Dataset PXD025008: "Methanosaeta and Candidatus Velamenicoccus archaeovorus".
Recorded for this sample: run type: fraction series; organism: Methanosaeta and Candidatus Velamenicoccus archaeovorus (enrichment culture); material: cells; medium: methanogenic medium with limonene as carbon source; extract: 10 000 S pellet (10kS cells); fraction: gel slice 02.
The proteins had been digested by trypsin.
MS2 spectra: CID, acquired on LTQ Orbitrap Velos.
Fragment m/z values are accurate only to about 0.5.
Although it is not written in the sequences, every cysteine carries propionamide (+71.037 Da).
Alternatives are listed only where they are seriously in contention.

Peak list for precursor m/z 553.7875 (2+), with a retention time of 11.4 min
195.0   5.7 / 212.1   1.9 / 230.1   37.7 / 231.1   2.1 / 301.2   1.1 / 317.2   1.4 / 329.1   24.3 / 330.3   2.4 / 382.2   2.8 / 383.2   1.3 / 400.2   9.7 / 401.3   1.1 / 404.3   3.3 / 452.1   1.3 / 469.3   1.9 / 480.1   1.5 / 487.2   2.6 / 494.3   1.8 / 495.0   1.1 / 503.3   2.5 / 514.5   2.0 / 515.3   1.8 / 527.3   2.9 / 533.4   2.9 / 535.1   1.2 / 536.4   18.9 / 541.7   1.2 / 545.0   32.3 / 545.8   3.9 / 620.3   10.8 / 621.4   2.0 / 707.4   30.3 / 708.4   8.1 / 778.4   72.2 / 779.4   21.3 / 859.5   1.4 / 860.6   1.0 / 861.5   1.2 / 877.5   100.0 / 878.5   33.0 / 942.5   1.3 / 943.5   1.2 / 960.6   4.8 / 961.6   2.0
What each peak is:
mz,ion
317.2,y3 +AVK
404.3,y4 +S
533.4,y5 +E
620.3,y6 +S
707.4,y7 +S
778.4,y8 +A
877.5,y9 +V
503.3,y10++ +Q
230.1,b2 +TQ
329.1,b3 +V
400.2,b4 +A
487.2,b5 +S
960.6,b10
382.2,b4-H2O
545.0,parent-H2O++
401.3,b4 M+1
621.4,y6 M+1
708.4,y7 M+1
779.4,y8 M+1
878.5,y9 M+1
961.6,b10 M+1
Candidates, best first:
1. TQVASSESAVK (prob. 0.99)
Chemical formula: C45H79N13O19
Error: -1.0 ppm
Intensity explained: 87%
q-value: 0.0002
Order taken from the database: A9-V10